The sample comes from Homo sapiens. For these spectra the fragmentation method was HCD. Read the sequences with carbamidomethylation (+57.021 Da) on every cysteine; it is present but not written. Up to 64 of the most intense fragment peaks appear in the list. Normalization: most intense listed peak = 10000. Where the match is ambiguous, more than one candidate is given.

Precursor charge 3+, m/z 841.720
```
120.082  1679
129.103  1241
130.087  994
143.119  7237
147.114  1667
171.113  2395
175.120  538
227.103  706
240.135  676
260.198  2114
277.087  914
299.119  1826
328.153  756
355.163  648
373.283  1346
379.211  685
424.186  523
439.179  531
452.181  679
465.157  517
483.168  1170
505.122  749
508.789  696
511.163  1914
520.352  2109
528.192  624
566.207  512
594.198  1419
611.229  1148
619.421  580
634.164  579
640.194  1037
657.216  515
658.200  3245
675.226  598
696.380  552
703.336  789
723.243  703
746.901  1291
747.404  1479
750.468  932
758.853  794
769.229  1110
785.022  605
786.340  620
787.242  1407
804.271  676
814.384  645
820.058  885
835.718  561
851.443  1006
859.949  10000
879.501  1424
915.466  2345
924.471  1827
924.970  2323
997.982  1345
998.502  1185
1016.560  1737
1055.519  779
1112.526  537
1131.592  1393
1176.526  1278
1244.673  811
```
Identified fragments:
imm. F	120.082
y1-18	129.103
y1-17	130.087
y1	147.114
int EP	227.103
y2	260.198
int PET	328.153
y3	373.283
y8^2	508.789
y4	520.352
y5	619.421
y11^2	696.380
int PETFLD	703.336
y12^2	746.901
y12^2 iso1	747.404
y6	750.468
precursor-18^3	835.718
y14-17^2	851.443
y14^2	859.949
y7	879.501
y15-18^2	915.466
y15^2	924.471
y15^2 iso1	924.970
y8	1016.560
y9	1131.592
y10	1244.673
Rank 1: (ac)-LCDNMEPETFLDHEMVFLLK
Assignment confidence: probable
Molecular formula: C112H171N25O35S3
Theoretical neutral mass: 2522.1532 Da
Matched intensity: 49%
Organism: Homo sapiens
Order not shown by the fragments: L1-M5, P7-E8